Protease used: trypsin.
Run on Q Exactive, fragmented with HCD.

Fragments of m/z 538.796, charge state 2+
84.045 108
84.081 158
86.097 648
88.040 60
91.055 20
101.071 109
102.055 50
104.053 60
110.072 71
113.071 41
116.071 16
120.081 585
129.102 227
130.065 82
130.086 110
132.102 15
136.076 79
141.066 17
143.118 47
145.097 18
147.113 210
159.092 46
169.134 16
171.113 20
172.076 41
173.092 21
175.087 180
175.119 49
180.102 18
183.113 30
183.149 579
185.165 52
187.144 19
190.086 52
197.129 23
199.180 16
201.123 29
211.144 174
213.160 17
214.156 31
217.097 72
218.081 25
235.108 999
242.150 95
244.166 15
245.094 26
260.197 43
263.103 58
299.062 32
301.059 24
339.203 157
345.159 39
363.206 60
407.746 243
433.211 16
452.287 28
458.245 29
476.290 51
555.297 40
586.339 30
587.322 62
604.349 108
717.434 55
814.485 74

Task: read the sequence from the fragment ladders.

Since the precursor at m/z 538.796 has charge 2+, its neutral mass is 1075.577 Da.

Start at 19.018 (water plus a proton) and follow the y series from the C-terminus:
y1 147.113: +128.095 = K
y2 260.197: +113.084 = L/I
y3 363.206: +103.009 = C
y4 476.290: +113.084 = L/I
y5 604.349: +128.059 = Q
y6 717.434: +113.085 = L/I
y7 814.485: +97.051 = P
What is left from the last y ion to MH+: 262.10 = a gap that fits D + F, or M + M (order open)

These singly charged ions give only part of the sequence: [gap 262.10]PLQLCLK. L stands for leucine or isoleucine, which have the same mass.

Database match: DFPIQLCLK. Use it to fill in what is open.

DF accounts for the 262.10 gap (calc. 262.095).
Its calculated mass is 1075.574 Da, and the precursor gives 1075.577.

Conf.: 99%
Peak assignments: y1 (147.113); y2 (260.197); y3 (363.206); y4 (476.290); y5 (604.349); y6 (717.434); y7 (814.485); y7^2 (407.746); b2 (263.103); y1-H2O (129.102); y1-NH3 (130.086); y5-NH3 (587.322); b2-H2O (245.094); a1 (88.040); a2 (235.108); internal PI-CO (183.149); internal PI (211.144); internal IQ-CO (214.156); internal IQ (242.150); internal PIQ (339.203); internal QLC (345.159); internal PIQL (452.287); internal IQLC (458.245); internal PIQLC (555.297); immonium Q-NH3 (84.045); immonium K-NH3 (84.081); immonium L/I (86.097); immonium Q (101.071); immonium F (120.081)